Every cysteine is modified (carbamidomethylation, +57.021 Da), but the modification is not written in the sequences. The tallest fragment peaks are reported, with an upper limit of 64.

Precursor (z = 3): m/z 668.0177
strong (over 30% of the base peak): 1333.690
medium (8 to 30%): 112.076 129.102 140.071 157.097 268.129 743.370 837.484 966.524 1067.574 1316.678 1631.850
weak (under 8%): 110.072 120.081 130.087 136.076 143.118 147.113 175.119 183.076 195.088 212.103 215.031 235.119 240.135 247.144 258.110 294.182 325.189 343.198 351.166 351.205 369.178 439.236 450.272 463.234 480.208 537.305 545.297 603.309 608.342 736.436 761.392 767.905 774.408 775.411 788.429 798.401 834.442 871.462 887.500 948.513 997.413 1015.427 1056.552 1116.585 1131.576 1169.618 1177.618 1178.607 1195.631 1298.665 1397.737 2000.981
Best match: EAGIPHEVLNAKPENVER
Match confidence: 90%
Formula: C86H140N26O29
Precursor mass error: +1.7 ppm
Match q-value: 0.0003
Source protein: Protein translocase subunit SecA (LOC100841935, I1HF07)
Position in protein: 512-529
Protein's organism: Brachypodium distachyon
Precursor neutral mass: 2001.031 Da
Stretches of unproven order: E1-G3, E7-V8, N10-A11, P13-E17
Fragment matches: 110.072 [imm. H], 175.119 [y1], 183.076 [b2-H2O], 258.110 [b3], 463.234 [y8-NH3^2], 743.370 [y6], 767.905 [y13^2], 871.462 [y7], 1056.552 [y9], 1131.576 [b11], 1169.618 [y10], 1397.737 [y12], 1631.850 [y14]

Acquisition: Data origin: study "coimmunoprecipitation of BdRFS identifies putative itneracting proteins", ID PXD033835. Sample species: Brachypodium distachyon. The sample: material: leaf; health: healthy; extract: co-immunoprecipitation eluate, in-gel trypsin digest. Proteins were proteolysed with trypsin. Instrument for these spectra: Q Exactive HF. Charge deconvolution was applied to those fragments whose charge was readable.